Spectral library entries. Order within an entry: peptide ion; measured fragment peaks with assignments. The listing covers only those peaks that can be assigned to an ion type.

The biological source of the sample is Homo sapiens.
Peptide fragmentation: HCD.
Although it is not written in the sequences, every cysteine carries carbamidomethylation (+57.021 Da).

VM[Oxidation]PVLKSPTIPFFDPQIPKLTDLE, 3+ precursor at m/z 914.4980
197.129 20 internal-PV
211.144 9 internal-IP
217.134 21 internal-PF-CO
226.119 52 internal-PQ
226.154 15 internal-PK
245.129 30 internal-PF
247.111 45 b2
310.213 13 internal-PVL
339.203 24 internal-PQI
341.147 9 internal-DPQ
399.227 8 y7-H2O++
438.309 13 internal-PVLK
443.231 12 b4
454.232 8 internal-DPQI
507.226 78 internal-PFFD
525.342 8 internal-PVLKS
555.314 15 internal-PKLTD
556.319 16 b5
577.327 23 y10++
622.393 8 internal-PVLKSP
668.400 40 internal-PKLTDL
732.334 13 internal-PFFDPQ
771.447 13 b7
797.442 22 y7-H2O
815.452 100 y7
830.436 11 y14++
911.498 8 y8-NH3
928.534 20 y8
969.548 10 b9
1082.631 32 b10
1135.635 10 y10-H2O
1153.650 91 y10
1248.205 14 y22++
1250.669 10 y11-H2O
1268.687 31 y11
1415.744 13 y12
1473.802 13 b13
1588.856 12 b14
1659.875 24 y14
Confidence: almost certain

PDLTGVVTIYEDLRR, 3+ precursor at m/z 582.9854
136.075 18 imm(Y)
173.128 31 internal-VT-CO
175.118 63 y1
183.112 9 internal-VT-H2O
185.092 44 a2
187.143 8 internal-LT-CO
201.123 100 internal-VT
213.086 98 b2
215.138 9 internal-LT
222.655 12 y3++
229.117 24 internal-DL
258.144 14 internal-TGV
280.167 9 y4++
326.170 23 b3
357.212 10 internal-TGVV
371.228 7 internal-LTGV
427.275 8 y3-NH3
444.301 18 y3
533.284 19 y8++
559.327 10 y4
632.352 9 y10++
660.865 64 y11++
671.343 8 y5-NH3
711.388 64 y12++
767.930 58 y13++
816.434 7 y14-H2O++
816.934 9 y14-NH3++
825.444 54 y14++
834.403 18 y6-NH3
851.434 18 y6
947.489 10 y7-NH3
1047.551 8 y8-H2O
1048.545 24 y8-NH3
1065.559 12 y8
1147.605 11 y9-NH3
1164.628 10 y9
Confidence: almost certain